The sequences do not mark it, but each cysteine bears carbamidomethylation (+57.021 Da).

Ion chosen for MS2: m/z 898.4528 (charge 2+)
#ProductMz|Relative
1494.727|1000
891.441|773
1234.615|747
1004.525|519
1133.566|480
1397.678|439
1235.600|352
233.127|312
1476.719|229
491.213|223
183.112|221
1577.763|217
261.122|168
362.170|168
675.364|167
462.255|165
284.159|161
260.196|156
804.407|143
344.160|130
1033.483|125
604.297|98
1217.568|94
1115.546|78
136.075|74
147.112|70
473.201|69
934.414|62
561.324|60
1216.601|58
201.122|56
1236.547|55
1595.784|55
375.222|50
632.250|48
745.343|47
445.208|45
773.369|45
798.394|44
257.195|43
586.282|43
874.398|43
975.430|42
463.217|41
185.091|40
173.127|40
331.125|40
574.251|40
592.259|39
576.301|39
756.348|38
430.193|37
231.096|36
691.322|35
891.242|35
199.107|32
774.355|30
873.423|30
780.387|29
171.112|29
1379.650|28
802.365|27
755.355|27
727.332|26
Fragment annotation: 136.08 (immonium Y), 147.11 (y1), 171.11 (int. TP-CO), 173.13 (a2), 183.11 (b2-H2O), 199.11 (int. TP), 201.12 (b2), 231.10 (int. TE), 233.13 (int. PY-CO), 260.20 (y2), 261.12 (int. PY), 284.16 (b3-H2O), 331.13 (int. SEN), 344.16 (int. TPY-H2O), 362.17 (int. TPY), 375.22 (y3), 430.19 (int. SENV), 462.26 (y4), 463.22 (int. TTPY), 491.21 (int. PYTE), 561.32 (y5), 604.30 (int. PYTEI), 675.36 (y6), 798.39 (y14(2+)), 804.41 (y7), 873.42 (y8-H2O), 891.44 (y8), 1004.53 (y9), 1115.55 (y10-H2O), 1133.57 (y10), 1216.60 (y11-H2O), 1217.57 (b11-H2O), 1234.62 (y11), 1397.68 (y12), 1476.72 (y13-H2O), 1494.73 (y13), 1577.76 (y14-H2O), 1595.78 (y14)
Putative peptide: VTTPYTEISENVSDIK
ID confidence: 99%
Elemental formula: C78H126N18O30; Monoisotopic mass: 1794.8887 Da; Mass error: +1.3 ppm; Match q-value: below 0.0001; Source protein: Phosphoribosylformylglycinamidine synthase subunit PurL (purL, P65900); Location: 699-714; Residues whose order the peaks leave open: V1-T2

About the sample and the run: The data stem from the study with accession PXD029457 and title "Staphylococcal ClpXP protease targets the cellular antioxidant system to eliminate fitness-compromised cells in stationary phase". The sample comes from Staphylococcus aureus. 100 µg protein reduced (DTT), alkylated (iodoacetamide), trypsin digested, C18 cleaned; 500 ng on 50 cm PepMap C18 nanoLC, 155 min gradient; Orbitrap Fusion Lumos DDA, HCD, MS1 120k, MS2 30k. Proteolytic enzyme: trypsin. Acquisition instrument: Orbitrap Fusion Lumos.